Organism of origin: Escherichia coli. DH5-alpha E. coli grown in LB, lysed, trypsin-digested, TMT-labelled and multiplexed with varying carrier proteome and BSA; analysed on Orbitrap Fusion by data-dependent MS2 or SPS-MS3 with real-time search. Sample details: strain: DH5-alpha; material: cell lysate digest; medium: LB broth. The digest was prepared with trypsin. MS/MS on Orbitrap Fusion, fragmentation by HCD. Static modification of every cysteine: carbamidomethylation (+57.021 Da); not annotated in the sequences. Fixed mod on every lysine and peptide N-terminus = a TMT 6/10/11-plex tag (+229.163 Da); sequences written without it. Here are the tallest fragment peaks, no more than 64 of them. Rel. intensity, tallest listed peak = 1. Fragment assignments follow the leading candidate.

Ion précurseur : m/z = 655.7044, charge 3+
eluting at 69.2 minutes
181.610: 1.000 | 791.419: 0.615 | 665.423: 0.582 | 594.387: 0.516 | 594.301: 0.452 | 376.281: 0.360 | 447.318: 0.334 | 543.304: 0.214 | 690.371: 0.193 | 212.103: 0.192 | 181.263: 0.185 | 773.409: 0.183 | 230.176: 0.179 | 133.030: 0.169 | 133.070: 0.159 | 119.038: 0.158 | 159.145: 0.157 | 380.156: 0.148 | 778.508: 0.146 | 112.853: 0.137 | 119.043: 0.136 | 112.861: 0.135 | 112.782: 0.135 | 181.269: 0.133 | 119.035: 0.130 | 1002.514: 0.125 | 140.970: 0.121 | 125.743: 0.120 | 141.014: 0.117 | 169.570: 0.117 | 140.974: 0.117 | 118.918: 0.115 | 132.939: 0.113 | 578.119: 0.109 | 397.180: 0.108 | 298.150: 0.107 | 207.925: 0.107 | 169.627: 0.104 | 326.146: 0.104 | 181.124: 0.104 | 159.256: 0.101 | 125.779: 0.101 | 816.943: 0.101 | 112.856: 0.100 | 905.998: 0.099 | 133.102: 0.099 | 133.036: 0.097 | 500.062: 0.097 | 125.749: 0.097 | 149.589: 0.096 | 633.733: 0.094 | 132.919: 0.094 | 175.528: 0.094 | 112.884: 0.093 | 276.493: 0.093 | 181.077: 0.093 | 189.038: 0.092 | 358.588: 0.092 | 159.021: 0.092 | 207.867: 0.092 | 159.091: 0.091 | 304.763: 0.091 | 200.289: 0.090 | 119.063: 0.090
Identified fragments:
y1	376.28
y2	447.32
y3	594.39
y4	665.42
y5	778.51
b3	543.30
b4	690.37
b5	791.42
b7	1002.51
b5-H2O	773.41
internal PNN	326.15
Putative peptide: PSEFTPNNAIAFAK
Assignment confidence: 99%
Modified residues: only the fixed ones
Formula: C85[13C]8H143N19[15N]2O25
Monoisotopic mass: 1964.0773 Da
Mass error: +7.1 ppm
Cleavages seen: 9 of 13
Source protein: Lactaldehyde dehydrogenase (aldA, P25553)
Position in protein: 177-190
Residues whose order the peaks leave open: P1-E3, P6-N7, N8-A9